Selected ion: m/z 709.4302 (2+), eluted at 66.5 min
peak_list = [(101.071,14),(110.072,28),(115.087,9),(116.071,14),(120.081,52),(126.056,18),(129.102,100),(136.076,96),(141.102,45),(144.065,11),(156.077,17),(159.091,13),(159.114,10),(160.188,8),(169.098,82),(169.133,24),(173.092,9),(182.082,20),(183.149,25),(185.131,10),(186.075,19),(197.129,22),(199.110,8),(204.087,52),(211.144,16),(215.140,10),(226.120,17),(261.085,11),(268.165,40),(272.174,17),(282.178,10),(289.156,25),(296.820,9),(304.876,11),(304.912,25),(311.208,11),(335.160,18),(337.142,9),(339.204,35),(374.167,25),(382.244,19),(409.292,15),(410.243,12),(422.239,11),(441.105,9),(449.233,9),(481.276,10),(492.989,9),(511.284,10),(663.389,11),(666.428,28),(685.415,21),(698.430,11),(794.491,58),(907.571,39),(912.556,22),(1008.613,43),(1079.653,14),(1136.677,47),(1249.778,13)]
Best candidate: APLGATIGAPLLAPR
Estimated confidence: 0.99
PTMs: none; Calculated monoisotopic mass: 1416.8453 Da; Backbone bonds with an ion: 8 of 14
Identified fragments:
ion	m/z
b2	169.10
y8	794.49
y12	1136.68
a2	141.10
y10	1008.61
int. PLG	268.17
y9	907.57
b4	339.20
y6	666.43
a5	382.24
int. GAP	226.12
y2	272.17
y11	1079.65
y13	1249.78
b5	410.24
a4	311.21
b8-H2O	663.39
b3	282.18
b6	511.28

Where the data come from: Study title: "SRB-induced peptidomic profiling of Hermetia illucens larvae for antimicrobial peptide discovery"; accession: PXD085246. Source species: Hermetia illucens. Sample details: material: whole larvae; time: fifth-instar larvae, 24 h after challenge; treatment: untreated control; extract: 8 M urea lysate, ultrafiltration filtrate (peptides). No protease step here; the peptides were measured undigested. Spectra were acquired by HCD fragmentation; the instrument was Q Exactive HF-X.